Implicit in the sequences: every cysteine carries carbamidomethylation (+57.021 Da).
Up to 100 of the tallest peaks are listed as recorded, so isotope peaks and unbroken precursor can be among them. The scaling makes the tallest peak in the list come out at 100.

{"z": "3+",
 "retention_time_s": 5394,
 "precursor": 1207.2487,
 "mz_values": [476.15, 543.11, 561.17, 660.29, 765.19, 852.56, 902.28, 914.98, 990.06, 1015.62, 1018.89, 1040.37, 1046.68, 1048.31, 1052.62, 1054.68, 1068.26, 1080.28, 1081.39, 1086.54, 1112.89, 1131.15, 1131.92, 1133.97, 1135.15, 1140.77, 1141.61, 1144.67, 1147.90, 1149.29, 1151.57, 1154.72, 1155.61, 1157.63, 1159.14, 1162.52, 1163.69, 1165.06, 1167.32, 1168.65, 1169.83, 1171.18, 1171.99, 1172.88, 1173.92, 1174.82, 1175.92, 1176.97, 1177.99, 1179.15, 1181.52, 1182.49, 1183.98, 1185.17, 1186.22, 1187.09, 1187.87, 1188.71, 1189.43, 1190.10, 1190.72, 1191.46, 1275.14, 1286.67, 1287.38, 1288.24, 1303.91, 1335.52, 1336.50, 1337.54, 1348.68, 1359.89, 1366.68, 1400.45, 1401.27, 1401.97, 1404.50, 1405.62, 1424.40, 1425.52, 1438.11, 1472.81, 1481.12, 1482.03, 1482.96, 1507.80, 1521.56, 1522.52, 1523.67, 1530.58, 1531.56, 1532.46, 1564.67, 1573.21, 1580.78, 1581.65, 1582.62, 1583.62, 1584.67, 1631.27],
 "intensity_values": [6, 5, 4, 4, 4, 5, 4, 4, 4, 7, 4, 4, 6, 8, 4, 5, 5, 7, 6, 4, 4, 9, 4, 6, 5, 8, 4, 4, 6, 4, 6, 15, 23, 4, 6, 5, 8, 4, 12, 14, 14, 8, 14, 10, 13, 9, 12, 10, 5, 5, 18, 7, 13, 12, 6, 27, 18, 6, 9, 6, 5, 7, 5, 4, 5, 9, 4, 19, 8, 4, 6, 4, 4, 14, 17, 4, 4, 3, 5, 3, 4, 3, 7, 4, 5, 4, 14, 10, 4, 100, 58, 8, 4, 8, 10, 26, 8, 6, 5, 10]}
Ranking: {"SLCVTPYPEPSECSWKDPEAEAALELALSITR": "98%"}
Modified residues: only the fixed ones
Calculated monoisotopic mass: 3618.7222 Da
Precursor mass error: +0.6 ppm
Share of listed intensity explained: 21%
Neutral mass: 3618.724 Da
Order taken from the database: S1-V4, P6-Y7, P8-E9, S11-D17, P18-A20, L24-L26, A27-L28, S29-R32
Fragment ions: 476.15: y4; 660.29: y6; 1015.62: y9; 1086.54: y10; 1157.63: y11; 1286.67: y12; 1287.38: y23^2; 1400.45: y25^2; 1530.58: y27^2; 1580.78: y28^2; 561.17: b5; 1144.67: b10; 1018.89: b17^2; 1167.32: b20^2; 1573.21: b28^2

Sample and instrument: Sample details: material: liver. Digestion: trypsin. Note that fragmentation was by CID. Fragment m/z values are accurate only to about 0.5.